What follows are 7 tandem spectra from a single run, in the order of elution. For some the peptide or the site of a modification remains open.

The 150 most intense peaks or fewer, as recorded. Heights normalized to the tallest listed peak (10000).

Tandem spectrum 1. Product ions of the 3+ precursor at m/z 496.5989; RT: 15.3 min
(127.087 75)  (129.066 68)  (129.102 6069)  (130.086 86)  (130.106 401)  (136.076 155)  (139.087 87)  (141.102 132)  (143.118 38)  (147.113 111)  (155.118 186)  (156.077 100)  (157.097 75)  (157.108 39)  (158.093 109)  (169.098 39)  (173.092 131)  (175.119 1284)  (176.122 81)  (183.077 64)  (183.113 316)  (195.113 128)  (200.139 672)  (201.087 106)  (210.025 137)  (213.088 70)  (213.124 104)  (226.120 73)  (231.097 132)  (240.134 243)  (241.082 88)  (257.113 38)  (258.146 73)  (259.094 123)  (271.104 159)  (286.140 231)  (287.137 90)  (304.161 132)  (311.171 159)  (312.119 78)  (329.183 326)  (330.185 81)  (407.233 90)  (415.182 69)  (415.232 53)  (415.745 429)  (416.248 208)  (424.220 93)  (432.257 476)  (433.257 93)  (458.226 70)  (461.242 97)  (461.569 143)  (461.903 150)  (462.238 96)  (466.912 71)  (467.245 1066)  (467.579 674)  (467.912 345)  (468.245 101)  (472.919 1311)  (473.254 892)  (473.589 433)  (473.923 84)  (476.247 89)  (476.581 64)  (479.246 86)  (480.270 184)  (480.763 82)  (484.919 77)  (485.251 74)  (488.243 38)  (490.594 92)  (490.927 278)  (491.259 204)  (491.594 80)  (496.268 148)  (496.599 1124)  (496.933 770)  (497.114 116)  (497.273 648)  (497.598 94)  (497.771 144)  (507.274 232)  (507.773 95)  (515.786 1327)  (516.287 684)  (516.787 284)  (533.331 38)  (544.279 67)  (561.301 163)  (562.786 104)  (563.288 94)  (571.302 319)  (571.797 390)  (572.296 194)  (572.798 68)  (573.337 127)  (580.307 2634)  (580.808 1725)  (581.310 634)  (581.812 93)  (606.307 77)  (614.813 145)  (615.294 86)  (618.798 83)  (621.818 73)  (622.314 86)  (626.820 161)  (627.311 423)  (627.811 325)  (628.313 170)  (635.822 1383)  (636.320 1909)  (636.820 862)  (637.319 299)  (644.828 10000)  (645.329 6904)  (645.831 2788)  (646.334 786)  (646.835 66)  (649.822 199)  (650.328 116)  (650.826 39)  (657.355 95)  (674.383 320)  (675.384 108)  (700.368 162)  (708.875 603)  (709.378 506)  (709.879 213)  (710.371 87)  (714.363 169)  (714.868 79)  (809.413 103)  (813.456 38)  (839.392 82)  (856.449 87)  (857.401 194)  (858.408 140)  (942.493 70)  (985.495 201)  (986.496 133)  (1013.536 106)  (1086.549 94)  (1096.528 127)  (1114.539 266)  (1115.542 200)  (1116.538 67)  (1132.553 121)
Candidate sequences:
1. KAERELSEQIQ(deam)R (prob. 0.50)
2. another sequence or form (prob. 0.50)
Annotated peaks: 157.108 = y1-H2O | 158.093 = y1-NH3 | 173.092 = internal AE-CO | 175.119 = y1 | 176.122 = y1 iso1 | 183.077 = internal AE-H2O | 183.113 = b2-NH3 | 200.139 = b2 | 201.087 = internal AE | 287.137 = y2-NH3 | 304.161 = y2 | 311.171 = b3-H2O | 329.183 = b3 | 330.185 = b3 iso1 | 458.226 = internal LSEQ | 490.594 = precursor-H2O+++ | 490.927 = precursor-NH3+++ | 491.259 = precursor-NH3+++ iso1 | 491.594 = precursor-NH3+++ iso2 | 496.599 = precursor+++ | 496.933 = precursor+++ iso1 | 571.302 = y9-H2O++ | 571.797 = y9-NH3++ | 572.296 = y9-NH3++ iso1 | 572.798 = y9-NH3++ iso2 | 580.307 = y9++ | 580.808 = y9++ iso1 | 581.310 = y9++ iso2 | 581.812 = y9++ iso3 | 635.822 = y10-H2O++ | 636.320 = y10-NH3++ | 636.820 = y10-NH3++ iso1 | 637.319 = y10-NH3++ iso2 | 644.828 = y10++ | 645.329 = y10++ iso1 | 645.831 = y10++ iso2 | 646.334 = y10++ iso3 | 856.449 = y7-H2O | 985.495 = y8-H2O | 986.496 = y8-H2O iso1

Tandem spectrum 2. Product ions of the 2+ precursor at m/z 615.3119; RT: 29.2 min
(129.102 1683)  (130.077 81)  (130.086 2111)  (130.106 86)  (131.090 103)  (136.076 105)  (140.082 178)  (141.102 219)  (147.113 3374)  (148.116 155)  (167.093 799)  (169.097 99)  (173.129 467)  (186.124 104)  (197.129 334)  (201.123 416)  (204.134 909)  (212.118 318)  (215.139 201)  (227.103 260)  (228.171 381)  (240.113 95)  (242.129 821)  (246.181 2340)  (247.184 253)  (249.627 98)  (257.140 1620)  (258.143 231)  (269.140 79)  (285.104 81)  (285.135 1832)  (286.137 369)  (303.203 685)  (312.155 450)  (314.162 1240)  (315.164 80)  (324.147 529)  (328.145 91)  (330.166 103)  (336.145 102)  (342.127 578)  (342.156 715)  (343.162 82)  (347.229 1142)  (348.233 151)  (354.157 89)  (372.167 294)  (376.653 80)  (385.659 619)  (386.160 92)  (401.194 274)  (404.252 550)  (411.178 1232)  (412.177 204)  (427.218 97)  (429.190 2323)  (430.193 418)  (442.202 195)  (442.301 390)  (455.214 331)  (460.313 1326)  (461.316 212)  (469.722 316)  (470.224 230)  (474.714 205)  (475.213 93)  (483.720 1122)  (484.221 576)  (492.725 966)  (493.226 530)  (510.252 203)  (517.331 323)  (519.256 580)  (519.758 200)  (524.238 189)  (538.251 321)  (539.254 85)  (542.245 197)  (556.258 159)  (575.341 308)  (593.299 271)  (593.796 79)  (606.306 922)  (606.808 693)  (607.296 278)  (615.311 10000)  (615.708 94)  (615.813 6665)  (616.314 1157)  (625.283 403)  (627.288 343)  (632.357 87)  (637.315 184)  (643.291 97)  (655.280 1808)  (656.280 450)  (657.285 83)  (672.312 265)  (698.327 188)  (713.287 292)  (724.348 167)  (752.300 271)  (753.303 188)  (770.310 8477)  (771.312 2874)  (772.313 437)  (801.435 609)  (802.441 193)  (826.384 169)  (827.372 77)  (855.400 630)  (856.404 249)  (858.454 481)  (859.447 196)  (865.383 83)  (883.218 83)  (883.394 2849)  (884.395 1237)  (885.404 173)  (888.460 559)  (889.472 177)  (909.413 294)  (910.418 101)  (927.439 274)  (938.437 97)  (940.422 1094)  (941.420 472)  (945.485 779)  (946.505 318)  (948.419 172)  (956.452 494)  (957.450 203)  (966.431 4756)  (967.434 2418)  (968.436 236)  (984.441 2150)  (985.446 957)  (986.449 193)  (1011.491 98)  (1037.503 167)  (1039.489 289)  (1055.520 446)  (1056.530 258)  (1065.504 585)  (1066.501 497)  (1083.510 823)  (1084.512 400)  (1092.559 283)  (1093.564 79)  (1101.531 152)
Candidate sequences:
1. (cam)-HFSPEDLTVK (prob. 0.30)
2. HFSPE(cam)DLTVK (prob. 0.20)
3. H(cam)FSPEDLTVK (prob. 0.20)
4. another sequence or form (prob. 0.30)
Annotated peaks under the best match: 129.102 = y1-H2O | 130.086 = y1-NH3 | 130.106 = y1-H2O iso1 | 131.090 = y1-NH3 iso1 | 147.113 = y1 | 148.116 = y1 iso1 | 167.093 = a1 | 173.129 = internal TV-CO | 197.129 = internal LT-H2O | 201.123 = internal TV | 215.139 = internal LT | 227.103 = internal PE | 228.171 = y2-H2O | 246.181 = y2 | 247.184 = y2 iso1 | 312.155 = internal DLT-H2O | 314.162 = a2 | 315.164 = a2 iso1 | 324.147 = b2-H2O | 328.145 = b5++ | 330.166 = internal DLT | 342.127 = internal PED | 342.156 = b2 | 343.162 = b2 iso1 | 347.229 = y3 | 348.233 = y3 iso1 | 376.653 = b6-H2O++ | 385.659 = b6++ | 386.160 = b6++ iso1 | 401.194 = a3 | 411.178 = b3-H2O | 429.190 = b3 | 430.193 = b3 iso1 | 442.202 = b7++ | 442.301 = y4-H2O | 455.214 = internal PEDL | 460.313 = y4 | 461.316 = y4 iso1 | 483.720 = b8-H2O++ | 484.221 = b8-H2O++ iso1 | 492.725 = b8++ | 493.226 = b8++ iso1 | 556.258 = internal PEDLT | 575.341 = y5 | 606.306 = precursor-H2O++ | 606.808 = precursor-H2O++ iso1 | 615.311 = precursor++ | 615.813 = precursor++ iso1 | 616.314 = precursor++ iso2 | 627.288 = a5 | 655.280 = b5 | 656.280 = b5 iso1 | 657.285 = b5 iso2 | 752.300 = b6-H2O | 753.303 = b6-H2O iso1 | 770.310 = b6 | 771.312 = b6 iso1 | 772.313 = b6 iso2 | 801.435 = y7 | 802.441 = y7 iso1 | 855.400 = a7 | 856.404 = a7 iso1 | 865.383 = b7-H2O | 883.394 = b7 | 884.395 = b7 iso1 | 885.404 = b7 iso2 | 888.460 = y8 | 889.472 = y8 iso1 | 956.452 = a8 | 957.450 = a8 iso1 | 966.431 = b8-H2O | 967.434 = b8-H2O iso1 | 968.436 = b8-H2O iso2 | 984.441 = b8 | 985.446 = b8 iso1 | 986.449 = b8 iso2 | 1055.520 = a9 | 1056.530 = a9 iso1 | 1065.504 = b9-H2O | 1066.501 = b9-H2O iso1 | 1083.510 = b9 | 1084.512 = b9 iso1

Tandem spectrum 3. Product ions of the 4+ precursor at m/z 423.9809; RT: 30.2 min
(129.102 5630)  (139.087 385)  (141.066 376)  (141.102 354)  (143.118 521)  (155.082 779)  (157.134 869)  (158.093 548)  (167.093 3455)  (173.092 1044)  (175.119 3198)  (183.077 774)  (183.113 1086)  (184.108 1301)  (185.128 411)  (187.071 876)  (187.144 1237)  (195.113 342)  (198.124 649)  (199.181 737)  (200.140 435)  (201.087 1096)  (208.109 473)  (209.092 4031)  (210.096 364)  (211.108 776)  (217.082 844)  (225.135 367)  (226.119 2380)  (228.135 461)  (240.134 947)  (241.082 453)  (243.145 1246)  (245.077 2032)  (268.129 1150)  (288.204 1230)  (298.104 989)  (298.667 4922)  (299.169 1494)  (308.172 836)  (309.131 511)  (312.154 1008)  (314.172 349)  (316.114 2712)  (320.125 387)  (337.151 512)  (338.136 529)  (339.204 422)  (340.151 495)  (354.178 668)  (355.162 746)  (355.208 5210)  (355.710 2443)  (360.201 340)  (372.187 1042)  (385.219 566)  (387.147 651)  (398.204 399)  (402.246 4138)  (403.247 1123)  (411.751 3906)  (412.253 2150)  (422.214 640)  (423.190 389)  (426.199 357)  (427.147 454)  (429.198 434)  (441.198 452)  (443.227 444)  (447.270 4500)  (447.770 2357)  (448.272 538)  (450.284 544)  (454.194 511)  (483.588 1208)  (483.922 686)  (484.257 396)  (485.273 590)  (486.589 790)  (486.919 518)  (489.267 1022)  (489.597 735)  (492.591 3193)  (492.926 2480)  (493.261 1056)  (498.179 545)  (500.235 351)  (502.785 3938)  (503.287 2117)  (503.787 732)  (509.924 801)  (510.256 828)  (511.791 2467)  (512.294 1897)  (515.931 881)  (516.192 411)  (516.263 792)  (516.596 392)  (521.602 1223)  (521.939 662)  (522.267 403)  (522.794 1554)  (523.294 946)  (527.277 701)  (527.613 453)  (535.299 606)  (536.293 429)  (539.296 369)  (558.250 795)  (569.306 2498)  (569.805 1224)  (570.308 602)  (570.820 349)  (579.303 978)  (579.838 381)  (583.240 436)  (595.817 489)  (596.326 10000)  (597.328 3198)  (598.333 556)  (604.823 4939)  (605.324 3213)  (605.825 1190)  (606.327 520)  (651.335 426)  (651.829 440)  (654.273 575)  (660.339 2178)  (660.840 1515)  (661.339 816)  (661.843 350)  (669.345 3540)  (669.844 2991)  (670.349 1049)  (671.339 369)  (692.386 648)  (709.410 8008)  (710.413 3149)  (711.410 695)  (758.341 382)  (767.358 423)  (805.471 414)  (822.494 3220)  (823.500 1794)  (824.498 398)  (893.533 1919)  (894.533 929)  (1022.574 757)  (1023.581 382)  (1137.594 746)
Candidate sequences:
1. LNKEADEALLH(cam)NLR (prob. 0.90)
Annotated peaks: 157.134 = internal AL-CO | 158.093 = y1-NH3 | 173.092 = internal EA-CO | 175.119 = y1 | 183.077 = internal EA-H2O | 185.128 = internal AL | 187.071 = internal AD | 200.140 = a2 | 201.087 = internal EA | 211.108 = b2-NH3 | 217.082 = internal DE-CO | 228.135 = b2 | 243.145 = internal NK | 245.077 = internal DE | 288.204 = y2 | 298.104 = internal EAD-H2O | 298.667 = y4++ | 299.169 = y4++ iso1 | 308.172 = internal LH(cam) | 309.131 = internal H(cam)N | 314.172 = internal EAL | 316.114 = internal EAD | 339.204 = b3-NH3 | 354.178 = internal NKE-H2O | 355.208 = y5++ | 355.710 = y5++ iso1 | 372.187 = internal NKE | 385.219 = y3-NH3 | 402.246 = y3 | 403.247 = y3 iso1 | 411.751 = y6++ | 412.253 = y6++ iso1 | 422.214 = internal LH(cam)N | 429.198 = internal DEAL | 443.227 = internal NKEA | 447.270 = y7++ | 447.770 = y7++ iso1 | 448.272 = y7++ iso2 | 485.273 = b4 | 489.267 = y12+++ | 489.597 = y12+++ iso1 | 502.785 = y8-H2O++ | 503.287 = y8-H2O++ iso1 | 503.787 = y8-H2O++ iso2 | 511.791 = y8++ | 512.294 = y8++ iso1 | 527.277 = y13+++ | 527.613 = y13+++ iso1 | 535.299 = internal LLH(cam)N | 569.306 = y9++ | 569.805 = y9++ iso1 | 570.308 = y9++ iso2 | 579.303 = y4-NH3 | 595.817 = y10-H2O++ | 596.326 = y4 | 597.328 = y4 iso1 | 598.333 = y4 iso2 | 604.823 = y10++ | 605.324 = y10++ iso1 | 605.825 = y10++ iso2 | 606.327 = y10++ iso3 | 660.339 = y11-H2O++ | 660.840 = y11-H2O++ iso1 | 661.339 = y11-H2O++ iso2 | 661.843 = y11-H2O++ iso3 | 669.345 = y11++ | 669.844 = y11++ iso1 | 670.349 = y11++ iso2 | 671.339 = b6 | 692.386 = y5-NH3 | 709.410 = y5 | 710.413 = y5 iso1 | 711.410 = y5 iso2 | 805.471 = y6-NH3 | 822.494 = y6 | 823.500 = y6 iso1 | 824.498 = y6 iso2 | 893.533 = y7 | 894.533 = y7 iso1 | 1022.574 = y8 | 1023.581 = y8 iso1 | 1137.594 = y9

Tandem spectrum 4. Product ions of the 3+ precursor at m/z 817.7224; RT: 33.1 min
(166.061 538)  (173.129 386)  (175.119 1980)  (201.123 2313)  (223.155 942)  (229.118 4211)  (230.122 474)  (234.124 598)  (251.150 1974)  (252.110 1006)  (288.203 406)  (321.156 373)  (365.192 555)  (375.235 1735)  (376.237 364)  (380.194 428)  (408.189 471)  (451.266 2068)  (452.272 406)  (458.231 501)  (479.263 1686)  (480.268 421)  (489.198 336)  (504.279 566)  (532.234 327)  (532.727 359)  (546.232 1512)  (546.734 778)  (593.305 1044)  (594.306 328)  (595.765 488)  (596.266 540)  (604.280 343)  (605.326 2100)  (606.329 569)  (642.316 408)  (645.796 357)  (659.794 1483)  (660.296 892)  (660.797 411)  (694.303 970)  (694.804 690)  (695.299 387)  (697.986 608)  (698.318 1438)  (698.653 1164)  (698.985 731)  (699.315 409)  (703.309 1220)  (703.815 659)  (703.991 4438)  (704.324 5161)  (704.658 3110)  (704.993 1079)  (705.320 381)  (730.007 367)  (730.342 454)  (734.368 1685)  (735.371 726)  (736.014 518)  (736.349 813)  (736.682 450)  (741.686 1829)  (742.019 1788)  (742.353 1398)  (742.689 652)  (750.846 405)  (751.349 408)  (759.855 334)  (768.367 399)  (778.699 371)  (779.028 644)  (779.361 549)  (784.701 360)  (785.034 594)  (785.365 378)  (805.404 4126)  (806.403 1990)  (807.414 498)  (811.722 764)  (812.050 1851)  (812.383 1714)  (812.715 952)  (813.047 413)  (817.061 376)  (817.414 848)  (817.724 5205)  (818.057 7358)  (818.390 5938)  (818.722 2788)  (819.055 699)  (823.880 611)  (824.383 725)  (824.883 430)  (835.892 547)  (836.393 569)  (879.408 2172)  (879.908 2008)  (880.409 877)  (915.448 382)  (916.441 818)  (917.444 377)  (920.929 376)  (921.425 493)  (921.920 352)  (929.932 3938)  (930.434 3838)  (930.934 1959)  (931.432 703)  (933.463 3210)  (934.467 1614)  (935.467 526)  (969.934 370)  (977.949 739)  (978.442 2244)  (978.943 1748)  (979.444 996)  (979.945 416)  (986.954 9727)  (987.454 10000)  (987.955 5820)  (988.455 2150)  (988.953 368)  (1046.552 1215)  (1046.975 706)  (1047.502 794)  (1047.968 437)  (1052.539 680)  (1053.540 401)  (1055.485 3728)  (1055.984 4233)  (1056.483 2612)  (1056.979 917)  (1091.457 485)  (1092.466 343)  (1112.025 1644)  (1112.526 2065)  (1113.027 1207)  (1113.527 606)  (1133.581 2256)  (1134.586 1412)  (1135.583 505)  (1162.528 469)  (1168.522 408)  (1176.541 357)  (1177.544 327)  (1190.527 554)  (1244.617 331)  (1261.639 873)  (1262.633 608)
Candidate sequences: unknown

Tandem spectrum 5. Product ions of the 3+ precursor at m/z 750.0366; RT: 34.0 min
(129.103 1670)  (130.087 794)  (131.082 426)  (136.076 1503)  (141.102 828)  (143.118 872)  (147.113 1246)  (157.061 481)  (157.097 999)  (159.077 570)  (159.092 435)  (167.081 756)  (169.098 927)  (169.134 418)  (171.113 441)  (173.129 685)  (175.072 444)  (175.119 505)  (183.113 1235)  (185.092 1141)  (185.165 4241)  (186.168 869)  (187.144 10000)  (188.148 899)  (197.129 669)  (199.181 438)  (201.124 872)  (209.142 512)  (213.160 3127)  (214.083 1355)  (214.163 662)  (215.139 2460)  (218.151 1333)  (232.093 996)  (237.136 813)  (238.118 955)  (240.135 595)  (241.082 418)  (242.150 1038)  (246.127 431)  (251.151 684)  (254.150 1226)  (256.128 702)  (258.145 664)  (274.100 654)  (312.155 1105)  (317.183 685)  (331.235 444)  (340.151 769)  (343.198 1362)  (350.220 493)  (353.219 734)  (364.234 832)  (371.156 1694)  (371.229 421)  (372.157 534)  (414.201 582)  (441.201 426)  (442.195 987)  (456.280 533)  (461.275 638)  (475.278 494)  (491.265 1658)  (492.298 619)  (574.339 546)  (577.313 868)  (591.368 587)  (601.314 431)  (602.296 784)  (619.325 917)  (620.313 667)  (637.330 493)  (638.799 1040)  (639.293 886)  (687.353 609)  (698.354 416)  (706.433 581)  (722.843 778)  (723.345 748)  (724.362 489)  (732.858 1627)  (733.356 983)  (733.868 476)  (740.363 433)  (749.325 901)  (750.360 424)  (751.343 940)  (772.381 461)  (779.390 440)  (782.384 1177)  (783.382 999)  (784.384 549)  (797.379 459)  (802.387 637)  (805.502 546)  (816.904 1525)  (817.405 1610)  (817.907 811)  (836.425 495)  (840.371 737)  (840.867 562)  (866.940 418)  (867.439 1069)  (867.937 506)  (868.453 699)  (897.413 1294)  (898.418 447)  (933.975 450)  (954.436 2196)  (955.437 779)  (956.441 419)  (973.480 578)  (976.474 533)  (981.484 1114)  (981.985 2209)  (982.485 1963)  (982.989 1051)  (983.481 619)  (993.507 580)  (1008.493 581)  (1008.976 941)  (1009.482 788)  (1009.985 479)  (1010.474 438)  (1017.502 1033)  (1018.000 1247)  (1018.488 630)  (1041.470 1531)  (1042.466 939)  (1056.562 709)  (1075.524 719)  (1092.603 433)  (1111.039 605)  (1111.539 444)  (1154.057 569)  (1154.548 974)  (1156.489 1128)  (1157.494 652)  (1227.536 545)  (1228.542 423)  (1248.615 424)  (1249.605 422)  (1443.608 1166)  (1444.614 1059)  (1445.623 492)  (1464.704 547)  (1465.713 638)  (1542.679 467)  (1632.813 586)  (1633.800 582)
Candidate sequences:
1. TLQIIHVSEADSGN(deam)YQC(cam)IAK (prob. 0.95)
Annotated peaks: 129.103 = y1-H2O | 130.087 = y1-NH3 | 136.076 = immonium Y | 147.113 = y1 | 187.144 = a2 | 188.148 = a2 iso1 | 197.129 = b2-H2O | 201.124 = y2-NH3 | 215.139 = b2 | 218.151 = y2 | 331.235 = y3 | 343.198 = b3 | 350.220 = internal IHV | 364.234 = internal IIH | 456.280 = b4 | 491.265 = y4 | 602.296 = y5-NH3 | 619.325 = y5 | 706.433 = b6 | 782.384 = y6 | 783.382 = y6 iso1 | 784.384 = y6 iso2 | 805.502 = b7 | 840.371 = y15++ | 840.867 = y15++ iso1 | 897.413 = y7 | 898.418 = y7 iso1 | 954.436 = y8 | 955.437 = y8 iso1 | 956.441 = y8 iso2 | 1008.976 = y18-NH3++ | 1009.482 = y18-NH3++ iso1 | 1009.985 = y18-NH3++ iso2 | 1041.470 = y9 | 1042.466 = y9 iso1 | 1092.603 = b10 | 1156.489 = y10 | 1157.494 = y10 iso1 | 1227.536 = y11 | 1228.542 = y11 iso1 | 1443.608 = y13 | 1444.614 = y13 iso1 | 1445.623 = y13 iso2 | 1542.679 = y14

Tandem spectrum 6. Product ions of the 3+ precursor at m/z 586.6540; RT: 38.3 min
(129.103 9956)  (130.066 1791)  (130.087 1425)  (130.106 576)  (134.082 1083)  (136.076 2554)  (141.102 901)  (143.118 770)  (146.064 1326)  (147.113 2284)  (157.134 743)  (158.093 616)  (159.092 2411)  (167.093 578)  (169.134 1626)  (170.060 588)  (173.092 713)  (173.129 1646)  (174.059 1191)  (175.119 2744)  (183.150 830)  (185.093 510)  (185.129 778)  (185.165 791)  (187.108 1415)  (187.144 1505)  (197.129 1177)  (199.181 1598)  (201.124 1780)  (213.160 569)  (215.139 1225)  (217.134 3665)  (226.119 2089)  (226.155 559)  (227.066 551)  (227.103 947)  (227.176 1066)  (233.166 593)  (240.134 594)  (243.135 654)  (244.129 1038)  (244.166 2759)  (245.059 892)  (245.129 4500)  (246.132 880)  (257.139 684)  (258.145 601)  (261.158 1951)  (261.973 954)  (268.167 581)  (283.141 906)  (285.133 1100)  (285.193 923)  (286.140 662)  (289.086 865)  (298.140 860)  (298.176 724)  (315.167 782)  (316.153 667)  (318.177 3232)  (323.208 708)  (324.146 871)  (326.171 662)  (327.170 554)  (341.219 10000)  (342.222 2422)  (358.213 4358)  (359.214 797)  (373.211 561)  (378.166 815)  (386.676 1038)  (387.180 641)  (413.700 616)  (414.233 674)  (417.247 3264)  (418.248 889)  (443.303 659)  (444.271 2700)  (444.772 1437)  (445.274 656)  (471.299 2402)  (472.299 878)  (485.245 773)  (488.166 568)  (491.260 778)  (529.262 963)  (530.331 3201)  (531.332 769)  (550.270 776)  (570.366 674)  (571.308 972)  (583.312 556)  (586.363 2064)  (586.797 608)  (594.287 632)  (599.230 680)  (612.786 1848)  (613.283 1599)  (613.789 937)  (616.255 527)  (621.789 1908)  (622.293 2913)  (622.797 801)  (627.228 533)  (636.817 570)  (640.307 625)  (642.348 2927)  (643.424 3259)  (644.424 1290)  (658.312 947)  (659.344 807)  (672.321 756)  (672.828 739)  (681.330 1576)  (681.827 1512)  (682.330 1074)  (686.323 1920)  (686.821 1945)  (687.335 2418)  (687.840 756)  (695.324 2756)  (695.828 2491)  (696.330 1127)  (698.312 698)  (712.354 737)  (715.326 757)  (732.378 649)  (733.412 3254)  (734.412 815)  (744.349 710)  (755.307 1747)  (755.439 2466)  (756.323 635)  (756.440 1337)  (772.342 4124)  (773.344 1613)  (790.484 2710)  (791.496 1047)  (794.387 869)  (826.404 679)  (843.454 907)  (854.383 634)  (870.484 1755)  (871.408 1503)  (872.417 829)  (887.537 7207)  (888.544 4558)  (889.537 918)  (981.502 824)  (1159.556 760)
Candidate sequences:
1. (cam)-VKEDENVPFLLVGNK (prob. 0.65)
2. VK(cam)EDENVPFLLVGNK (prob. 0.05)
3. another sequence or form (prob. 0.30)
Annotated peaks under the best match: 129.103 = a1 | 130.087 = y1-NH3 | 130.106 = a1 iso1 | 147.113 = y1 | 244.129 = y2-NH3 | 261.158 = y2 | 268.167 = b2-NH3 | 285.193 = b2 | 318.177 = y3 | 358.213 = internal PFL | 359.214 = internal PFL iso1 | 378.166 = b6-NH3++ | 386.676 = b6++ | 387.180 = b6++ iso1 | 414.233 = b3 | 417.247 = y4 | 418.248 = y4 iso1 | 444.271 = y8++ | 444.772 = y8++ iso1 | 445.274 = y8++ iso2 | 471.299 = internal PFLL | 472.299 = internal PFLL iso1 | 488.166 = internal EDEN | 529.262 = b4 | 530.331 = y5 | 531.332 = y5 iso1 | 570.366 = internal PFLLV | 643.424 = y6 | 644.424 = y6 iso1 | 658.312 = b5 | 744.349 = a6 | 772.342 = b6 | 773.344 = b6 iso1 | 790.484 = y7 | 854.383 = b7-NH3 | 871.408 = b7 | 872.417 = b7 iso1 | 887.537 = y8 | 888.544 = y8 iso1

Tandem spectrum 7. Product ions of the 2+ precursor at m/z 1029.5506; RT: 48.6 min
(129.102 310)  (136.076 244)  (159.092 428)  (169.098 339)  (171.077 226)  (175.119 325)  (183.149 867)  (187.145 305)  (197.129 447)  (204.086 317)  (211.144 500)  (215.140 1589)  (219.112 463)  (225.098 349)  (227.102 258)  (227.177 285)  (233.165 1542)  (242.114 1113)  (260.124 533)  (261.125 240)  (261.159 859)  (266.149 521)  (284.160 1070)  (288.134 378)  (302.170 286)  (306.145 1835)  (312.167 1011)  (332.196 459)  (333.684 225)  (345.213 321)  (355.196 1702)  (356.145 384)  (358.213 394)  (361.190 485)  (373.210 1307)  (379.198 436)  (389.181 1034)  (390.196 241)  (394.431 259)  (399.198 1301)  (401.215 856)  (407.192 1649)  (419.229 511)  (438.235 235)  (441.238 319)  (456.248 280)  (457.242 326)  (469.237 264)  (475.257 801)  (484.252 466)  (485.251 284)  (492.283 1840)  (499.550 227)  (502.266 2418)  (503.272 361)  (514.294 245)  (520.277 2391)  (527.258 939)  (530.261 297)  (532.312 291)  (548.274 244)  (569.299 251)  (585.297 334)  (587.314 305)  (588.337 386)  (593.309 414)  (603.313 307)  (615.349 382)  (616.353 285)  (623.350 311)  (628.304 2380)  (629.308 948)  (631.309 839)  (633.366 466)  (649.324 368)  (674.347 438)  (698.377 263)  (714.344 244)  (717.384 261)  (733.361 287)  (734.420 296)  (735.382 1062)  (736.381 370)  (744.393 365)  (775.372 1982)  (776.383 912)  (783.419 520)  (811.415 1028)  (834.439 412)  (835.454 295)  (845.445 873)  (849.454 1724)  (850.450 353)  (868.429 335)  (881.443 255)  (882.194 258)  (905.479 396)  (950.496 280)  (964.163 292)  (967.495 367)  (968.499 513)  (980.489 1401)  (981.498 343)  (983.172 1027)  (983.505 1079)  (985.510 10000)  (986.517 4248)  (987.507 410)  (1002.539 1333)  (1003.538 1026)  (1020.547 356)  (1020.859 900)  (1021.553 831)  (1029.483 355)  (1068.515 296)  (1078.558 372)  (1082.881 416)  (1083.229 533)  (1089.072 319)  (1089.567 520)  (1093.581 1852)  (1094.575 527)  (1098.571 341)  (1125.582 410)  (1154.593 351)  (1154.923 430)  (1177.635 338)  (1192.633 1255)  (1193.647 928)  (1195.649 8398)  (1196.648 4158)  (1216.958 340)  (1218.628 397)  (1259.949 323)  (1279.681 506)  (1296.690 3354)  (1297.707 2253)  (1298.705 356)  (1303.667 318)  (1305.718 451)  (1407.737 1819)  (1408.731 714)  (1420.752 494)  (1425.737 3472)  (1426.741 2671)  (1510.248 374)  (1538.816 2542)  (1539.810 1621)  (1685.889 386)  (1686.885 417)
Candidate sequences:
1. LTSAFIETPIPLFTQSHGV (prob. 0.99)
Annotated peaks: 183.149 = internal PI-CO | 187.145 = a2 | 197.129 = b2-H2O | 211.144 = internal PI | 215.140 = b2 | 219.112 = internal AF | 225.098 = internal SH | 233.165 = internal FI-CO | 242.114 = internal TSA-H2O | 260.124 = internal TSA | 261.159 = internal FI | 284.160 = b3-H2O | 288.134 = internal SAF-H2O | 302.170 = b3 | 306.145 = internal SAF | 312.167 = y3 | 332.196 = internal AFI | 345.213 = a4 | 355.196 = b4-H2O | 358.213 = internal PLF | 373.210 = b4 | 399.198 = y4 | 407.192 = internal TSAF | 419.229 = internal SAFI | 441.238 = internal IETP | 484.252 = y9-H2O++ | 492.283 = a5 | 502.266 = b5-H2O | 503.272 = b5-H2O iso1 | 520.277 = b5 | 527.258 = y5 | 615.349 = b6-H2O | 616.353 = b6-H2O iso1 | 628.304 = y6 | 629.308 = y6 iso1 | 633.366 = b6 | 674.347 = internal PLFTQS | 744.393 = b7-H2O | 775.372 = y7 | 834.439 = y15-H2O++ | 845.445 = b8-H2O | 967.495 = y9-H2O | 985.510 = y9 | 986.517 = y9 iso1 | 1020.547 = precursor-H2O++ | 1177.635 = y11-H2O | 1195.649 = y11 | 1196.648 = y11 iso1 | 1279.681 = y12-NH3 | 1296.690 = y12 | 1407.737 = y13-H2O | 1408.731 = y13-H2O iso1 | 1425.737 = y13 | 1426.741 = y13 iso1 | 1538.816 = y14 | 1539.810 = y14 iso1 | 1685.889 = y15 | 1686.885 = y15 iso1

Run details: Sample species: Homo sapiens. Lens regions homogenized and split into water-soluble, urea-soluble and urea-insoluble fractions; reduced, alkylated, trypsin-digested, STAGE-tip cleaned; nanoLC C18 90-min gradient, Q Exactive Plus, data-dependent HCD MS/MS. Sample details: material: lens fiber cells; extract: urea-insoluble fraction. The enzyme used for digestion was trypsin. MS/MS fragmentation: HCD.